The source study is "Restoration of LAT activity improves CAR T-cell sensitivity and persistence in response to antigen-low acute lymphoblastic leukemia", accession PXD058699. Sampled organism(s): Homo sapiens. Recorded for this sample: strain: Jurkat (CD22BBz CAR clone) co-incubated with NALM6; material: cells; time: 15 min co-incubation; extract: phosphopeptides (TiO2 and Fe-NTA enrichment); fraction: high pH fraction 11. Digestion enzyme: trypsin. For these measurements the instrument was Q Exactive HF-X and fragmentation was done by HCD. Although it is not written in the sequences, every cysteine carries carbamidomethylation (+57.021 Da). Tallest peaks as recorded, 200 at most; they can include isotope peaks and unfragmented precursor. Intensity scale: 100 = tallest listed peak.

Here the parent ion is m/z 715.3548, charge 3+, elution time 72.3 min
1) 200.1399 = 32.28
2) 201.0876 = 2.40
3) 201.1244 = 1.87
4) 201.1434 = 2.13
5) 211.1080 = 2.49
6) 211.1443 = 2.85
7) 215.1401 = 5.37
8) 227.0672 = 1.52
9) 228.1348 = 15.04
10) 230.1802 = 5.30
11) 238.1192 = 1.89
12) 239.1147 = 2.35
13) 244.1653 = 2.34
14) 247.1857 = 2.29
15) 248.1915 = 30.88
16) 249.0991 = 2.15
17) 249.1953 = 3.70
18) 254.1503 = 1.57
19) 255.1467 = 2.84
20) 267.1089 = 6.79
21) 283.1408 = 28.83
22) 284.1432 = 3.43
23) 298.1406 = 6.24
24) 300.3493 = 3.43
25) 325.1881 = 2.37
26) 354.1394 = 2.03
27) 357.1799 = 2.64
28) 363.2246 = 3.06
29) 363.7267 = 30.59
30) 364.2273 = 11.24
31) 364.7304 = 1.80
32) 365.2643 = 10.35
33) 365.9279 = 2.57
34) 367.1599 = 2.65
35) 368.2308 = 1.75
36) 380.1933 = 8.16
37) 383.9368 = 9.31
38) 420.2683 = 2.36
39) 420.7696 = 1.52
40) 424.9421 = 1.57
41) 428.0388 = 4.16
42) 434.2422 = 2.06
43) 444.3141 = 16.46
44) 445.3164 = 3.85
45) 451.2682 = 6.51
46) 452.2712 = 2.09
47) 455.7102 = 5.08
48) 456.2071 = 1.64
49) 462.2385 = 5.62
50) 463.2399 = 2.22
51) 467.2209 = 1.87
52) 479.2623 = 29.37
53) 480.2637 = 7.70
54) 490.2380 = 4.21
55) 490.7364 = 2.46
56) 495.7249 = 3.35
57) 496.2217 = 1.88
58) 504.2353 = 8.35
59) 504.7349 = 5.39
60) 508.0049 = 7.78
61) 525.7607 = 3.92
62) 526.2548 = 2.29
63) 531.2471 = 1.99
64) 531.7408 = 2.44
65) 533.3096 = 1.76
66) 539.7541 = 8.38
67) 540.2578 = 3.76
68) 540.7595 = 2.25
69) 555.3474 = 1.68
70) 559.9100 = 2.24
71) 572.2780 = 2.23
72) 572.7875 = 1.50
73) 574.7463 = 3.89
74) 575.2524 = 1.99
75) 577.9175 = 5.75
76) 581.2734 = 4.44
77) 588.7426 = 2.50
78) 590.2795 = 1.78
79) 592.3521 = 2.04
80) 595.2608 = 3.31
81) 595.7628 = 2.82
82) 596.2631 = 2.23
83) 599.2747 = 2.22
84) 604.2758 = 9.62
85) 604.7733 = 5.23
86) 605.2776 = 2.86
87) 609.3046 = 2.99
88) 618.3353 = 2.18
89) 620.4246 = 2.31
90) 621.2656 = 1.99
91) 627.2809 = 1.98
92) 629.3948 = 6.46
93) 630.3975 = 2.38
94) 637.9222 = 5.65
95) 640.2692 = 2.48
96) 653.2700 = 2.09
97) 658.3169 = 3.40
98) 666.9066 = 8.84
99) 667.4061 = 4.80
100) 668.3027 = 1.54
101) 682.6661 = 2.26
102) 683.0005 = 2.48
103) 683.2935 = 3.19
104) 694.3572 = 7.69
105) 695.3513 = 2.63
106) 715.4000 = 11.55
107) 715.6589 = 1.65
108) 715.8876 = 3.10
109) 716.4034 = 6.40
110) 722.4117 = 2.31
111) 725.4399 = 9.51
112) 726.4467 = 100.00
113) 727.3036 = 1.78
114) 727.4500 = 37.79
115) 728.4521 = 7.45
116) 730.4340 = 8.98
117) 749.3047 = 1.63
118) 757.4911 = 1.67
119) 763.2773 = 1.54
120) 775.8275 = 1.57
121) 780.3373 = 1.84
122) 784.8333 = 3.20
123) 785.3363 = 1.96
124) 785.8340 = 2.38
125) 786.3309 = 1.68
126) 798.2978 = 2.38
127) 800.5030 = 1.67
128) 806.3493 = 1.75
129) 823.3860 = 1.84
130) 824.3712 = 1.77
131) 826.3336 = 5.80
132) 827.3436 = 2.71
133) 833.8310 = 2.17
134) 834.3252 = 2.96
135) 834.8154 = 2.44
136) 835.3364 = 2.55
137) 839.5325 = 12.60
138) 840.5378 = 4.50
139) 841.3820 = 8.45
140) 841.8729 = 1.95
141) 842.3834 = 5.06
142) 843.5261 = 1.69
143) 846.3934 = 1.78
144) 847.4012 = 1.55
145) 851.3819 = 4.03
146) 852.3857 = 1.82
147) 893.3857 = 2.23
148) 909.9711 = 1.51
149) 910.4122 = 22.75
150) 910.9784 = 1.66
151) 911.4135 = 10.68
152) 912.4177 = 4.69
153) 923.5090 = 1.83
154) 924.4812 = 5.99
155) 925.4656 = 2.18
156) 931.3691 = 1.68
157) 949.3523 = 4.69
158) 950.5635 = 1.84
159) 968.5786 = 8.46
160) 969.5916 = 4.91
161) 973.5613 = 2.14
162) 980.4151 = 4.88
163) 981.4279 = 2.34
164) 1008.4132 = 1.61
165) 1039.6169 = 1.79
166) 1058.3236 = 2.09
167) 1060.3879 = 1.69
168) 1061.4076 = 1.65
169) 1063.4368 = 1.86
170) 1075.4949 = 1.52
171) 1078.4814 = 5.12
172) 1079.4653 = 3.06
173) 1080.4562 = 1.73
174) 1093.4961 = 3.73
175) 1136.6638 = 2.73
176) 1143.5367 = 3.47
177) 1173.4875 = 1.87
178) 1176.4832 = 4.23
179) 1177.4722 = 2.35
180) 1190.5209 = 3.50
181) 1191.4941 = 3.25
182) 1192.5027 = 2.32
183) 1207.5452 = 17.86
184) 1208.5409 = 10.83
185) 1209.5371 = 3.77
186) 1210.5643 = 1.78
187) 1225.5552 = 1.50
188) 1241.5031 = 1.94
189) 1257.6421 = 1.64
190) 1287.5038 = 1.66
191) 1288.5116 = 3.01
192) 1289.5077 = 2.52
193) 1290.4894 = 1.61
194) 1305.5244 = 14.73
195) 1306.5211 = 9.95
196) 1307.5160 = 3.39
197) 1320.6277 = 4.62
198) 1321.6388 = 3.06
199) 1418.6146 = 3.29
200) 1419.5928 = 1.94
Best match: NLESHLM(ox)S(ph)PAEIPGQPVPK(+4) (prob. 99%)
Theoretical neutral mass: 2143.0323 Da; Mass error: +4.8 ppm; Matched intensity: 63%; Bonds covered: 13 of 18; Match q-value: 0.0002
Assigned peaks: 248.19 y2, 444.31 y4, 629.39 y6, 726.45 y7, 363.73 y7++, 839.53 y8, 420.27 y8++, 968.58 y9, 1039.62 y10, 1136.66 y11, 228.13 b2, 357.18 b3, 581.27 b5, 694.36 b6, 841.38 b7, 1176.48 b10, 588.74 b10++, 1305.52 b11, 653.27 b11++, 1418.61 b12, 230.18 y2-H2O, 555.35 y5-NH3, 950.56 y9-H2O, 909.97 y17-H3PO4++, 211.11 b2-NH3, 823.39 b7-H2O, 824.37 b7-NH3, 910.41 b8-H3PO4, 455.71 b8-H3PO4++, 504.24 b9-H3PO4++, 539.75 b10-H3PO4++, 1207.55 b11-H3PO4, 1287.50 b11-H2O, 1288.51 b11-NH3, 604.28 b11-H3PO4++, 1320.63 b12-H3PO4, 841.87 b15-H2O++, 200.14 a2, 201.09 int(AE), 211.14 int(IP), 283.14 int(PGQ), 298.14 int(PAE), 325.19 int(QPV), 354.14 int(ESH), 380.19 int(PGQP), 479.26 int(PGQPV), 201.14 a2 isotope, 249.20 y2 isotope, 284.14 int(PGQ) isotope, 364.23 y7++ isotope, 364.73 y7++ 2nd isotope, 420.77 y8++ isotope, 445.32 y4 isotope, 480.26 int(PGQPV) isotope, 504.73 b9-H3PO4++ isotope, 540.26 b10-H3PO4++ isotope, 540.76 b10-H3PO4++ 2nd isotope, 604.77 b11-H3PO4++ isotope, 605.28 b11-H3PO4++ 2nd isotope, 630.40 y6 isotope, 727.45 y7 isotope, 728.45 y7 2nd isotope, 840.54 y8 isotope, 842.38 b7 isotope, 911.41 b8-H3PO4 isotope, 912.42 b8-H3PO4 2nd isotope, 1208.54 b11-H3PO4 isotope, 1209.54 b11-H3PO4 2nd isotope, 1289.51 b11-NH3 isotope, 1306.52 b11 isotope, 1307.52 b11 2nd isotope, 1321.64 b12-H3PO4 isotope